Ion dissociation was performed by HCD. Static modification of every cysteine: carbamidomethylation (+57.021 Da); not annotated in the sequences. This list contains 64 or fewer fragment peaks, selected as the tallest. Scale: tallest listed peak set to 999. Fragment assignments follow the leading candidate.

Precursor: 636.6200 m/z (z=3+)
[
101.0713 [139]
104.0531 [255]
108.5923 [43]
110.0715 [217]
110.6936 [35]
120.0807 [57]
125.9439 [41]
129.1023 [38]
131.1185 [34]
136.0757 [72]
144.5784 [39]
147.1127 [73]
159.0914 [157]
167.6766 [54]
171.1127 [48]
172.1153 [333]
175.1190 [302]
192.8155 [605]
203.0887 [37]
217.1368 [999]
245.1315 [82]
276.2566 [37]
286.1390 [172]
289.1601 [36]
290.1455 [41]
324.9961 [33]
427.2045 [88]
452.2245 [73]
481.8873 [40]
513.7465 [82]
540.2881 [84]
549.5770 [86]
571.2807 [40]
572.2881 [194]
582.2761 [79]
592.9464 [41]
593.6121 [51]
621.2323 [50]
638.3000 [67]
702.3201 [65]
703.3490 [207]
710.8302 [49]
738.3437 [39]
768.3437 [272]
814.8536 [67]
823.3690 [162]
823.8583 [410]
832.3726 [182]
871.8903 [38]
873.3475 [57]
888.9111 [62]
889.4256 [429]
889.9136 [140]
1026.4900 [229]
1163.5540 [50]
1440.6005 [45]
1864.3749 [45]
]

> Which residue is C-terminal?
That is arginine (R).

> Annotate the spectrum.
* 101.0713 = Imm-Q
* 104.0531 = Imm-M
* 110.0715 = Imm-H
* 136.0757 = Imm-Y
* 159.0914 = Imm-W
* 175.1190 = y1
* 217.1368 = a2
* 245.1315 = b2
* 290.1455 = y2
* 427.2045 = y3
* 513.7465 = y7(2+)
* 540.2881 = y4
* 582.2761 = y8(2+)
* 592.9464 = y13(3+)
* 702.3201 = y10-17(2+)
* 703.3490 = y5
* 710.8302 = y10(2+)
* 768.3437 = y11(2+)
* 823.3690 = y12-18(2+)
* 823.8583 = y12-17(2+)
* 832.3726 = y12(2+)
* 888.9111 = y13(2+)
* 889.4256 = y6
* 1026.4900 = y7
* 1163.5540 = y8

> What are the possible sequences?
MLQDQEHHWYLHDR, fairly high